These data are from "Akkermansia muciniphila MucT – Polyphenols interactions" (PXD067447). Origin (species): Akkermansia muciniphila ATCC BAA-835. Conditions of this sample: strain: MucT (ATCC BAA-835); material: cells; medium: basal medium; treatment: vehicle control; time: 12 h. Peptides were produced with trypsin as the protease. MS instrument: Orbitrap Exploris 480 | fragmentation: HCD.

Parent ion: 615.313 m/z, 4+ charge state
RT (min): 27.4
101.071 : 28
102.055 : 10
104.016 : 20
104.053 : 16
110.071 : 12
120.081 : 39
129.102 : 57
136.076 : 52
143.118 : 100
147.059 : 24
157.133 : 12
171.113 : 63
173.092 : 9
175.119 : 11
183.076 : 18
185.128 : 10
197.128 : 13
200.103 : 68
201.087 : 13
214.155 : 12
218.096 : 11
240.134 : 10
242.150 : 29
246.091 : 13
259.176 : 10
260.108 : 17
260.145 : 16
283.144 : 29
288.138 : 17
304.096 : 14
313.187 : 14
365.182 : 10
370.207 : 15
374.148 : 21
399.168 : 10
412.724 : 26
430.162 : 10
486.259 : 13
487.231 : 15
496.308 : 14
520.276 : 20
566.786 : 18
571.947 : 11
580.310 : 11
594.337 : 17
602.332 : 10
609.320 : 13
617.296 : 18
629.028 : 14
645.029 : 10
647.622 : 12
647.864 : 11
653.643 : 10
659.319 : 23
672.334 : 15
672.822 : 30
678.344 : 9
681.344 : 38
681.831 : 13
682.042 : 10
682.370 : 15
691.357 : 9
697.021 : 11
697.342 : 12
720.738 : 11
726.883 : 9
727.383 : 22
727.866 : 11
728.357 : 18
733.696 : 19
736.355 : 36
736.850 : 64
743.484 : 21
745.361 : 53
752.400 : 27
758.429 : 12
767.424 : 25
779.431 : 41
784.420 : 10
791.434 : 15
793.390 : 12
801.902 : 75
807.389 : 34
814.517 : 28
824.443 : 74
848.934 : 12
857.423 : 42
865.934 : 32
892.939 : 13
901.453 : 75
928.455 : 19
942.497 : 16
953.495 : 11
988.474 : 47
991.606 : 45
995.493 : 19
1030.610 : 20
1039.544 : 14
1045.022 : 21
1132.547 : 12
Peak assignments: 594.34 [y5], 752.40 [y7 +AS], 995.49 [y9 +QD], 1132.55 [y10 +H], 566.79 [y10^2], 617.30 [y11^2 +T], 745.36 [y13^2 +QQ], 801.90 [y14^2 +I], 865.93 [y15^2 +Q], 901.45 [y16^2 +A], 988.47 [y17^2 +C(pam)], 659.32 [y17^3], 1045.02 [y18^2 +L], 697.02 [y18^3], 171.11 [b2 +GL], 242.15 [b3 +A], 370.21 [b4 +Q], 129.10 [y1-18], 672.33 [y12-18^2], 672.82 [y12-17^2], 736.36 [y13-18^2], 736.85 [y13-17^2], 793.39 [y14-17^2], 857.42 [y15-17^2], 892.94 [y16-17^2], 143.12 [a2], 214.16 [a3], 157.13 [internal LA-28], 185.13 [internal LA], 200.10 [internal AQ], 218.10 [internal C(pam)A-28], 246.09 [internal C(pam)A], 260.15 [internal LC(pam)-28], 288.14 [internal LC(pam)], 313.19 [internal LAQ], 374.15 [internal C(pam)AQ], 487.23 [internal AQLC(pam)], 101.07 [Imm-Q], 110.07 [Imm-H], 120.08 [Imm-F]
Ranking:
* GLAQLC(pam)AQIQQTHQDASGSFRK 90%
Modifications: propionamide on C6 | Chemical formula: C103H168N34O34S | Share of listed intensity explained: 53% | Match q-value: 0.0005 | Stretches of unproven order: G1-L2, Q14-D15, A16-S17, G18-K22